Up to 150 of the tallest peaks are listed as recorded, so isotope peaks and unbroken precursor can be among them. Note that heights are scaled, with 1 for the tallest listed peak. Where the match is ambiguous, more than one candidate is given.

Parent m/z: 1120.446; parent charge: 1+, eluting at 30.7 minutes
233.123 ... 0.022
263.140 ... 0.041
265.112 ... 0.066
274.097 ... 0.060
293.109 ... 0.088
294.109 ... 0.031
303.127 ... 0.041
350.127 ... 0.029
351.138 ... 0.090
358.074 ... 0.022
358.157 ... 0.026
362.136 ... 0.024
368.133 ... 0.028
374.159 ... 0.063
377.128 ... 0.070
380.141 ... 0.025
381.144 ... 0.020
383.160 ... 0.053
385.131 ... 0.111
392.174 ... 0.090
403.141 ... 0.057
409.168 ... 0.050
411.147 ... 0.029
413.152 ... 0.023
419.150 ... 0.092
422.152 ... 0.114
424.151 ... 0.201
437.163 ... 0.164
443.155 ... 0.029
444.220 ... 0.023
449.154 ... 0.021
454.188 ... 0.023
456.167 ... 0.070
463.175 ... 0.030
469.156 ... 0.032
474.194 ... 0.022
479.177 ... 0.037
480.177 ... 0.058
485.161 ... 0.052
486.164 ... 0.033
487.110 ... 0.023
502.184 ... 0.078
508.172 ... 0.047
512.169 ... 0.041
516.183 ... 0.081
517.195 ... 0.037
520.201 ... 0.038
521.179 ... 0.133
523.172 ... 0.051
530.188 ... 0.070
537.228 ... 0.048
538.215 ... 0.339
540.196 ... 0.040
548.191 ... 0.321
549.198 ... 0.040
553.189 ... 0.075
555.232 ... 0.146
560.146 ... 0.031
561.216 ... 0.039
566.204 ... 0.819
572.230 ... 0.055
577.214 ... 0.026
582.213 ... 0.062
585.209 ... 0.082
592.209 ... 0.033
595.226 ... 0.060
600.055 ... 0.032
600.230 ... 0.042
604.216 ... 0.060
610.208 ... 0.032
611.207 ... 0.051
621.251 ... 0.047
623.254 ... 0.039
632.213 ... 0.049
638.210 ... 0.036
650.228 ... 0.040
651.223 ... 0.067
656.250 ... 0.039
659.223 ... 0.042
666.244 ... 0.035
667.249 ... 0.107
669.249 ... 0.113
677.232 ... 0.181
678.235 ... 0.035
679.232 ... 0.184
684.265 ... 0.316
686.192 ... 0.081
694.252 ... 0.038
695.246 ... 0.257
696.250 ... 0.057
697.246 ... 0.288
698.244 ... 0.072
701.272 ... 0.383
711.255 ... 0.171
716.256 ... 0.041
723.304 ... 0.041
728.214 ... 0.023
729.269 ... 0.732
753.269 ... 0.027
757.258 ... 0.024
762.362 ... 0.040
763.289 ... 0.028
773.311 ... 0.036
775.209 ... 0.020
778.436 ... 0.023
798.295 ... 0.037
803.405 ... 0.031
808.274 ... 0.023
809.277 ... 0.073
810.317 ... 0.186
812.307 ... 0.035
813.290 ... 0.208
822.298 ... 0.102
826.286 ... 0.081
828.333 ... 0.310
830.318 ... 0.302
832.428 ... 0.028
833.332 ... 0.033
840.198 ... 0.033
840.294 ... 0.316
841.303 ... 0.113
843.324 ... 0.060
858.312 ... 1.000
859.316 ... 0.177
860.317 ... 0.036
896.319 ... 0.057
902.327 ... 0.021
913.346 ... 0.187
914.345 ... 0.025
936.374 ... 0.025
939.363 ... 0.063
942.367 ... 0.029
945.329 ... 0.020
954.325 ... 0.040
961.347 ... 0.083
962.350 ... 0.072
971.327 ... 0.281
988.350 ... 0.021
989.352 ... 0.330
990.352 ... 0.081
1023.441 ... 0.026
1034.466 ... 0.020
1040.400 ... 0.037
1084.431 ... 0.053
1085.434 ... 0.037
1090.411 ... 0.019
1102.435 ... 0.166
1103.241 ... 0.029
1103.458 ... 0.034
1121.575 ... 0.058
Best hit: YESGEYEML
Est. probability: 99%
Modified residues: none
Elemental formula: C49H69N9O19S
Calculated monoisotopic mass: 1119.4430 Da
Backbone bonds with an ion: 7 of 8
Measured neutral mass: 1119.439 Da
Ion assignments: y2 at 263.140; a2 at 265.112; internal ESG at 274.097; b2 at 293.109; b2 M+1 at 294.109; internal GEY at 350.127; b3 at 380.141; y3 at 392.174; internal ESGE at 403.141; a4 at 409.168; b4-H2O at 419.150; internal EYE at 422.152; internal YEM at 424.151; b4 at 437.163; internal GEYE at 479.177; y4-H2O at 537.228; a5 at 538.215; b5-H2O at 548.191; b5-H2O M+1 at 549.198; internal EYEM at 553.189; y4 at 555.232; b5 at 566.204; y5 at 684.265; a6 at 701.272; b6-H2O at 711.255; y6-H2O at 723.304; b6 at 729.269; y7-H2O at 810.317; y7 at 828.333; a7 at 830.318; b7-H2O at 840.294; b7-H2O M+1 at 841.303; b7 at 858.312; b7 M+1 at 859.316; b7 M+2 at 860.317; y8-H2O at 939.363; a8 at 961.347; a8 M+1 at 962.350; b8-H2O at 971.327; b8 at 989.352; b8 M+1 at 990.352; precursor-H2O at 1102.435

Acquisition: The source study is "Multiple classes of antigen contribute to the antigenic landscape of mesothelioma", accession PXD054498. The sample derives from Homo sapiens. The sample: material: pleural effusion cells; clinical group: epithelioid malignant pleural mesothelioma; extract: HLA class I peptides (W6/32 immunoprecipitation). The peptides under study were measured in the absence of a protease digestion step. Acquired on Bruker Daltonics timsTOF series.